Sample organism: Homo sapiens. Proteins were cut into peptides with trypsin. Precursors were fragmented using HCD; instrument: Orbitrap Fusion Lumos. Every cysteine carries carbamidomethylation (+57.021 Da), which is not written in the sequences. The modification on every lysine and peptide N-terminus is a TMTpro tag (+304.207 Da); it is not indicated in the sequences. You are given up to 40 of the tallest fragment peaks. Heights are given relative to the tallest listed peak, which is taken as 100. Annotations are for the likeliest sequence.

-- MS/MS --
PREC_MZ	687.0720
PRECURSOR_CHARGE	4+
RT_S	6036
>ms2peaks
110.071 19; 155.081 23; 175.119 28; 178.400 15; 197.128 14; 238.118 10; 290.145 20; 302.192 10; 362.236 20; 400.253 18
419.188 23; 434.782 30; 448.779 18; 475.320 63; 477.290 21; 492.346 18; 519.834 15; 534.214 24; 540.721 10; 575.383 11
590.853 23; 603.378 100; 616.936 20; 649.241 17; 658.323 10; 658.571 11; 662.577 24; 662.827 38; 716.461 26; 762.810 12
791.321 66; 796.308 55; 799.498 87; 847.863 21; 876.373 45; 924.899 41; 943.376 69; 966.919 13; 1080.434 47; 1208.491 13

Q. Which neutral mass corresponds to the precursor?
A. In daltons, 2744.259, from (m/z − 1.00728) × 4.

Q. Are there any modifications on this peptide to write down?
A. Yes, it is modified: phosphorylation on T5.

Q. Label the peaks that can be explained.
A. 175.119 is y1 | 290.145 is y2 | 419.188 is y3 | 534.214 is y4 | 649.241 is y5 | 796.308 is y6 | 943.376 is y7 | 1080.434 is y8 | 540.721 is y8²⁺ | 1208.491 is y9 | 762.810 is y12²⁺ | 791.321 is y13²⁺ | 847.863 is y14²⁺ | 876.373 is y15²⁺ | 924.899 is y16²⁺ | 616.936 is y16³⁺ | 362.236 is b1 | 475.320 is b2 | 603.378 is b3 | 716.461 is b4 | 799.498 is b5-H3PO4 | 575.383 is a3 | 662.577 is precursor-H3PO4⁴⁺ | 155.081 is int. PG | 110.071 is H immonium | 662.827 is precursor-H3PO4⁴⁺+i

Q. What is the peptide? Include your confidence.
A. GLQLT(ph)PGIGGMQQHFFDDEDR
Reliability: very strong
Close rivals: none

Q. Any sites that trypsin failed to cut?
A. The peptide contains none.

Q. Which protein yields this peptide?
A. Nucleoprotein TPR (TPR, P12270), residues 2112 to 2132.

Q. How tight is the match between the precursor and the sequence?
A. From the calculated m/z, 687.0720, an error of 0.0 ppm follows.

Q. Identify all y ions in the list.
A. y1, y2, y3, y4, y5, y6, y7, y8, y9, y12, y13, y14, y15 and y16.